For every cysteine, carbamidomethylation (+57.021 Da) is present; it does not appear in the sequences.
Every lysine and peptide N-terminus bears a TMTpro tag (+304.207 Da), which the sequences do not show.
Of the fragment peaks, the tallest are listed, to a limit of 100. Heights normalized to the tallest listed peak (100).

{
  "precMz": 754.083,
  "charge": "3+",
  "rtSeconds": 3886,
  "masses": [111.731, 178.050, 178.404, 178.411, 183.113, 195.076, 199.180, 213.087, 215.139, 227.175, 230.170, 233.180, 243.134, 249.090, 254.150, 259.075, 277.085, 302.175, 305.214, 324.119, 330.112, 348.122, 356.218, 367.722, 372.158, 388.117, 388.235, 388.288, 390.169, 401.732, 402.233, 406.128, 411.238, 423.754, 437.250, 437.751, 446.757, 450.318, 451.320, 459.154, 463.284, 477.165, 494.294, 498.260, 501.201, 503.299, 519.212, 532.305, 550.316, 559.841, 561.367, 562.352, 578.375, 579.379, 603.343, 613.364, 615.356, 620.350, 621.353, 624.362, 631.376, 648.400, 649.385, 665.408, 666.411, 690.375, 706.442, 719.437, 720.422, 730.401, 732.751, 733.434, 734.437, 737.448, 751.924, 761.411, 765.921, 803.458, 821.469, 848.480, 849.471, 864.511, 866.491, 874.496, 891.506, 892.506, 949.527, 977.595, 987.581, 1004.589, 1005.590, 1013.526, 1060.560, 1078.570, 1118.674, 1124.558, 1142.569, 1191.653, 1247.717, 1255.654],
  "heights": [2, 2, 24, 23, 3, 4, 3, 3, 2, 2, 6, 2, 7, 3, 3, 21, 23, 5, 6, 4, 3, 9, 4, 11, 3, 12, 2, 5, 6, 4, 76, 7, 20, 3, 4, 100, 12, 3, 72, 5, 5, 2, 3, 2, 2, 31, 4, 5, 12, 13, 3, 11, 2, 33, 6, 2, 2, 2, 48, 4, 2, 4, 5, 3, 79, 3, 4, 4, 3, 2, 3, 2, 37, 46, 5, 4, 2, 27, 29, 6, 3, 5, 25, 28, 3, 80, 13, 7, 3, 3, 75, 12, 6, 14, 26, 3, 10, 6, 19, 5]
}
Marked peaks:
y1 +K 451.320
y2 +Q 579.379
y3 +S 666.411
y4 +A 737.448
y5 +E 866.491
y6 +M[Oxidation] 1013.526
y7 +E 1142.569
y8 +L 1255.654
b2 +GT 463.284
b3 +S 550.316
b4 +A 621.353
b5 +L 734.437
b6 +S 821.469
b7 +A 892.506
b8 +L 1005.590
b9 +L 1118.674
b10 +E 1247.717
y2-H2O 561.367
y2-NH3 562.352
y3-H2O 648.400
y3-NH3 649.385
y4-H2O 719.437
y4-NH3 720.422
y5-H2O 848.480
y5-NH3 849.471
y6-CH4SO 949.527
y6-H2O++ 498.260
y7-CH4SO 1078.570
y7-H2O 1124.558
y8-CH4SO 1191.653
b3-H2O 532.305
b4-H2O 603.343
b6-H2O 803.458
b7-H2O 874.496
b8-H2O 987.581
a5 706.442
a7 864.511
a8 977.595
p-CH4SO+++ 732.751
internal-LL-CO 199.180
internal-LE-CO 215.139
internal-LL 227.175
internal-LE 243.134
internal-EM[Oxidation]-CO 249.090
internal-EM[Oxidation]-H2O 259.075
internal-EM[Oxidation] 277.085
internal-M[Oxidation]EA-H2O 330.112
internal-M[Oxidation]EA 348.122
internal-LLE 356.218
internal-LEM[Oxidation]-H2O 372.158
internal-EM[Oxidation]E-H2O 388.117
internal-LEM[Oxidation] 390.169
internal-EM[Oxidation]E 406.128
internal-EM[Oxidation]EA 477.165
internal-LEM[Oxidation]E 519.212
whole tag 305.214
Plausible peptides:
1) GTSALSALLEM[Oxidation]EASQK (almost certain, 99%)
Formula: C84[13C]14H168N20[15N]4O33S; Calculated monoisotopic mass: 2259.2277 Da; Intensity explained: 68%; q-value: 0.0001; Species: Homo sapiens; Observed mass: 2259.227 Da; Order not fixed by the main ion series: G1-T2

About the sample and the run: The material is from Homo sapiens. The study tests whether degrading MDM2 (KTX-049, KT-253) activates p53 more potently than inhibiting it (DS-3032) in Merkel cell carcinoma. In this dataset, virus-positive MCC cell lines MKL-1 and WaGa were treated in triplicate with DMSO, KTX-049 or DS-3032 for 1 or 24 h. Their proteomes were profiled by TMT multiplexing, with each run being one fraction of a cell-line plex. Proteins were proteolysed with trypsin. Precursors were fragmented using HCD; instrument: Orbitrap Fusion Lumos.